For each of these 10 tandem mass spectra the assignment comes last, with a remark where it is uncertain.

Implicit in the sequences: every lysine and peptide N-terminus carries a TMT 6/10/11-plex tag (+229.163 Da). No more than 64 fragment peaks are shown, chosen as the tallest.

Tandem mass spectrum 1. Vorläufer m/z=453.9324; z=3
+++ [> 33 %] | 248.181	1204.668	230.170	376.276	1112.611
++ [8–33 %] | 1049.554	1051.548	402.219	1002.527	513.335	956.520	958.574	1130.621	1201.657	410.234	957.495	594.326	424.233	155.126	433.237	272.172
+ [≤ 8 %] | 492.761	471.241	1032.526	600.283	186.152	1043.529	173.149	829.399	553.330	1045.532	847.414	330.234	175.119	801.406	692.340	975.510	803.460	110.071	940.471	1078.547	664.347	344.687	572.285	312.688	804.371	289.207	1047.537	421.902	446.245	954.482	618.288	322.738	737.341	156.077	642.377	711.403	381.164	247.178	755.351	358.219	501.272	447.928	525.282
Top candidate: unidentified

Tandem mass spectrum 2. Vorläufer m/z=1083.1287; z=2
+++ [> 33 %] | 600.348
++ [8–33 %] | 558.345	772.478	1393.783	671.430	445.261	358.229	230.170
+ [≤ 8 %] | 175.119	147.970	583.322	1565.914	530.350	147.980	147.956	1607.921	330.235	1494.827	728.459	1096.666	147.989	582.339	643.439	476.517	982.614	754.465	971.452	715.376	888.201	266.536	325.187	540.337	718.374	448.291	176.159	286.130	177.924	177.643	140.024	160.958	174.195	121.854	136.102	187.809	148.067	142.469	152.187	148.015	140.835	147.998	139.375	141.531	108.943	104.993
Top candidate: no peptide assigned

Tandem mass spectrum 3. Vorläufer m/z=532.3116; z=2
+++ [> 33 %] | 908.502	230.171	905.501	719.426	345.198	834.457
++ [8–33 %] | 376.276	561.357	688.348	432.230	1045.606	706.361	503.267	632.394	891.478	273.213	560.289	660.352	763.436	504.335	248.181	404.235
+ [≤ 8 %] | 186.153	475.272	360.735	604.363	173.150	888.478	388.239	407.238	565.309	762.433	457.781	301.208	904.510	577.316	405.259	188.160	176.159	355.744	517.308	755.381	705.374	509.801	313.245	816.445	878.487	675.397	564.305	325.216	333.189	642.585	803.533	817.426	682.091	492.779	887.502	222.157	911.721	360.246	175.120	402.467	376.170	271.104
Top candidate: none found

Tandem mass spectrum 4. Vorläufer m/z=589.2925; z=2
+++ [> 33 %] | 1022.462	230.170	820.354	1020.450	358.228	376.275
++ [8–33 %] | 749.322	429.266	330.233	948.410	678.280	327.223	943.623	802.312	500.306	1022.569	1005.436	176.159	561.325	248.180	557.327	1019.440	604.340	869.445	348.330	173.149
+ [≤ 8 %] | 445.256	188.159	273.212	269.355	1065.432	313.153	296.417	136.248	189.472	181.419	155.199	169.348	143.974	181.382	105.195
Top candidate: unidentified

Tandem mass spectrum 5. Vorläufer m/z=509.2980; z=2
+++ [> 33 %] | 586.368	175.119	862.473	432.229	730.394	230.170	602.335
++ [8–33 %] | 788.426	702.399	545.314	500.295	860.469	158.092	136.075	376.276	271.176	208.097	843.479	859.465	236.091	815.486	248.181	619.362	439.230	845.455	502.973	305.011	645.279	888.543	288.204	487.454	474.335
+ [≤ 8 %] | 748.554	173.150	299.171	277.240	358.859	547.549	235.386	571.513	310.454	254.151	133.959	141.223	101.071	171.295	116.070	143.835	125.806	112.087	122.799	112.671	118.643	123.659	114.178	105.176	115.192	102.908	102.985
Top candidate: SDLGQLR
Est. probability: 0.45
Peaks accounted for:
175.119	y1
288.204	y2
586.368	y5
432.229	b2
545.314	b3
602.335	b4
730.394	b5
843.479	b6
158.092	y1-NH3
271.176	y2-NH3
702.399	a5
815.486	a6
500.295	parent-H2O++
299.171	internal-LGQ
101.071	Imm-Q
112.087	Imm-R-NH3
230.170	tag ion

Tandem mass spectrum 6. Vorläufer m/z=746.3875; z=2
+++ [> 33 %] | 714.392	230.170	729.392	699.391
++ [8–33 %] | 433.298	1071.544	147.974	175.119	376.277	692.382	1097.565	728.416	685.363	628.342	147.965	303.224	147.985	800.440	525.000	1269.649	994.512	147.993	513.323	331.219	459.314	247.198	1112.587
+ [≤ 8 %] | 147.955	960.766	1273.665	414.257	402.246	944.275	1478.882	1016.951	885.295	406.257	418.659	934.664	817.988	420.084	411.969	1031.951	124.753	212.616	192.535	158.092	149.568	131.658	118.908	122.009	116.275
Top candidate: unidentified

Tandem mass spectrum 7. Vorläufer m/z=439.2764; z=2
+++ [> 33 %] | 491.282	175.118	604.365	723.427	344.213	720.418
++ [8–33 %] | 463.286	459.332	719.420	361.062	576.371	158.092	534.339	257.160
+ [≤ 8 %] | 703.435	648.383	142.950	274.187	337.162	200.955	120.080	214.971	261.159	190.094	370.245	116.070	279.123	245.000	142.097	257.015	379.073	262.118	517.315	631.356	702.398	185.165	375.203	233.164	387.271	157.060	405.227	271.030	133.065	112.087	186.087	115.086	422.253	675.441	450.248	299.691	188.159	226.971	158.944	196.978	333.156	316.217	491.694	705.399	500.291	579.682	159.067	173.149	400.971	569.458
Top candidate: no confident match

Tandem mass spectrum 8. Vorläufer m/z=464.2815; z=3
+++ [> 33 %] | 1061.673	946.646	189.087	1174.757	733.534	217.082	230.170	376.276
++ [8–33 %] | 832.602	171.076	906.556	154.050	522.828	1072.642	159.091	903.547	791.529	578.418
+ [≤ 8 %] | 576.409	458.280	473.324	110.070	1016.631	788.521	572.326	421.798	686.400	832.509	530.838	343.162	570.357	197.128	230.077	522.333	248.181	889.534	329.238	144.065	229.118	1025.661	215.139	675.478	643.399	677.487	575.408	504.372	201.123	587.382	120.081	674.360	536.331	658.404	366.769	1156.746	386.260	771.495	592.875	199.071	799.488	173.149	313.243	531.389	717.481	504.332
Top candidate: unassigned

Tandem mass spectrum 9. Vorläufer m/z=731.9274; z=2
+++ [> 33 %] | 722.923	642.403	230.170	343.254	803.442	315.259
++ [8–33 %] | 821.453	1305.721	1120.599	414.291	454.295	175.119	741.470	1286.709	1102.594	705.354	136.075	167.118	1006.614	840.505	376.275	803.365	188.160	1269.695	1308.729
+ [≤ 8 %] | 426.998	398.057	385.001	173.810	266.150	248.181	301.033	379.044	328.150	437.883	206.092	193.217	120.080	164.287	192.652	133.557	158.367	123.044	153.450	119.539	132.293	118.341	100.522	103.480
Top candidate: unidentified

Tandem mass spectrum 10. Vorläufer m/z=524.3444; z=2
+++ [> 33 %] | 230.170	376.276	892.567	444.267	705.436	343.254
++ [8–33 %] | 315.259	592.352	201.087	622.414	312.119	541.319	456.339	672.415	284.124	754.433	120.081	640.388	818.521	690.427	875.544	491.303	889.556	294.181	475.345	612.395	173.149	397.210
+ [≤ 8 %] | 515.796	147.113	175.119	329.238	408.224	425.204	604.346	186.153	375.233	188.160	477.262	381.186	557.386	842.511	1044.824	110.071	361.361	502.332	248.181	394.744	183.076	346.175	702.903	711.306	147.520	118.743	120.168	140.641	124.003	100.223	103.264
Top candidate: unknown

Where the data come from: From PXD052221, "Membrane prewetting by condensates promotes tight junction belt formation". Sample: Canis lupus familiaris. The protein sample was treated with trypsin for digestion. Run on Orbitrap Fusion Lumos.